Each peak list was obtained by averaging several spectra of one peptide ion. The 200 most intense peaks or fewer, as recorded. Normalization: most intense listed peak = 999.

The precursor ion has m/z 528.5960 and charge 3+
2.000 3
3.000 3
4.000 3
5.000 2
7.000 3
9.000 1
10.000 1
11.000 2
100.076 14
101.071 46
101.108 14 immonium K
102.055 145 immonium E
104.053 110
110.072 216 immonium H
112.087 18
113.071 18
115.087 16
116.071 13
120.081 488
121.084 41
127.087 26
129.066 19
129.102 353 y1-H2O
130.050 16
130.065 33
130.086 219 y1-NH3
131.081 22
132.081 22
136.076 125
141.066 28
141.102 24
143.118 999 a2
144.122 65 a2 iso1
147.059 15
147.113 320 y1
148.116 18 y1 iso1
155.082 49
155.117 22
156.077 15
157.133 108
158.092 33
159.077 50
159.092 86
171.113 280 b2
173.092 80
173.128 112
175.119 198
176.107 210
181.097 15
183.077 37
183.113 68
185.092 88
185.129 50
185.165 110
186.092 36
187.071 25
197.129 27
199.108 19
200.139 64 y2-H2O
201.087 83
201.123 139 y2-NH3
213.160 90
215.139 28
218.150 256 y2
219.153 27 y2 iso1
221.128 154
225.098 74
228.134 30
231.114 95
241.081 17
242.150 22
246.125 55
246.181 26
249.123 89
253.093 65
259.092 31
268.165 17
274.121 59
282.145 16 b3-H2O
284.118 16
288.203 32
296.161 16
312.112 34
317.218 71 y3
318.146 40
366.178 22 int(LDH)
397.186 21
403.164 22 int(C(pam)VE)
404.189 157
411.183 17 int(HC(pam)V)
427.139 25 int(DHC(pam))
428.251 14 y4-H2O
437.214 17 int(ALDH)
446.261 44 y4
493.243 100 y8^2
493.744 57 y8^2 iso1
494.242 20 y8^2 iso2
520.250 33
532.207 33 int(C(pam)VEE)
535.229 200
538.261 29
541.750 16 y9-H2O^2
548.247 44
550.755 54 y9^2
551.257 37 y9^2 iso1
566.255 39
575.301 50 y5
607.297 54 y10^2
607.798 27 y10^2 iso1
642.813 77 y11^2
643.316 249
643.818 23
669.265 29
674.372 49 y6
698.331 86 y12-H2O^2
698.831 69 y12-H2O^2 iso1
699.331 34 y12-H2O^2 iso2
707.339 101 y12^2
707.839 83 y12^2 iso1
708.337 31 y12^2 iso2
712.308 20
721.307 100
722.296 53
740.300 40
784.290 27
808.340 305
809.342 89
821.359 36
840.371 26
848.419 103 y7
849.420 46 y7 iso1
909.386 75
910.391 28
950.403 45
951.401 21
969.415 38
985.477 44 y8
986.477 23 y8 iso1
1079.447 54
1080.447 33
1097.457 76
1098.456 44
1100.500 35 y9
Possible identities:
1. AVEALDHC(pam)VEEVAK, probability 99%
Monoisotopic mass: 1582.7661 Da | Intensity explained: 45% | Cleavages seen: 12 of 13 | Protein: 2,3-bisphosphoglycerate-independent phosphoglycerate mutase (gpmI, P37689) | Location: 417-430 | Order not shown by the fragments: A1-V2

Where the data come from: Derived from Escherichia coli. Fragmentation mode: HCD.